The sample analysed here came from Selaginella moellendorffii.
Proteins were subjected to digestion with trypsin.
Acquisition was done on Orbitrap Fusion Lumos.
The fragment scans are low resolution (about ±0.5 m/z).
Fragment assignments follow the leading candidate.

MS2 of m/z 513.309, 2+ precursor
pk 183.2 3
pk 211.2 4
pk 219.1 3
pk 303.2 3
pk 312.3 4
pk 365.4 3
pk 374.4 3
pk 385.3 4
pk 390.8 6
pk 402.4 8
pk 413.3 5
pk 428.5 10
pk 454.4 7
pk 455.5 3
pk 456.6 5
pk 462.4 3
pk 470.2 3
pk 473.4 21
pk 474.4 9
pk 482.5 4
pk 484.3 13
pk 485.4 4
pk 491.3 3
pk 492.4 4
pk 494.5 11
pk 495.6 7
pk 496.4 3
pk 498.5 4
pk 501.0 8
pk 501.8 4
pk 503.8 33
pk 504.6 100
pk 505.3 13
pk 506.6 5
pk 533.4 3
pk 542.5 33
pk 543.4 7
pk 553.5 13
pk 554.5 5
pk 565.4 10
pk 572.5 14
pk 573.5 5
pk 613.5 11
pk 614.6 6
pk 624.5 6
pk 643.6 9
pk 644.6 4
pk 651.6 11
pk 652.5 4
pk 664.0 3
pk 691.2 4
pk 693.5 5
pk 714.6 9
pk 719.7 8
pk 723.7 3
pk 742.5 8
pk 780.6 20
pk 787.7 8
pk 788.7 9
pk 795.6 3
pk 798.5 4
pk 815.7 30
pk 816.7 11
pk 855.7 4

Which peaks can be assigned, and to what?
303.2 (y3), 402.4 (y4), 473.4 (y5), 572.5 (y6), 643.6 (y7), 714.6 (y8), 815.7 (y9), 211.2 (b2), 312.3 (b3), 454.4 (b5), 553.5 (b6), 624.5 (b7), 723.7 (b8), 385.3 (y4-NH3), 798.5 (y9-NH3), 365.4 (b4-H2O), 183.2 (a2), 504.6 (precursor-H2O^2), 474.4 (y5 iso1), 573.5 (y6 iso1), 644.6 (y7 iso1), 816.7 (y9 iso1)

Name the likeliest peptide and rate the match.
PLTAAVAVAGR, 0.99

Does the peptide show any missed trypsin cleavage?
Zero.

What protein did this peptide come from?
3-phosphoshikimate 1-carboxyvinyltransferase (SELMODRAFT_162776, D8TBU1), residues 115 to 125 (other genes whose proteins hold it: 1).

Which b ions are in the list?
b2, b3, b5, b6, b7 and b8.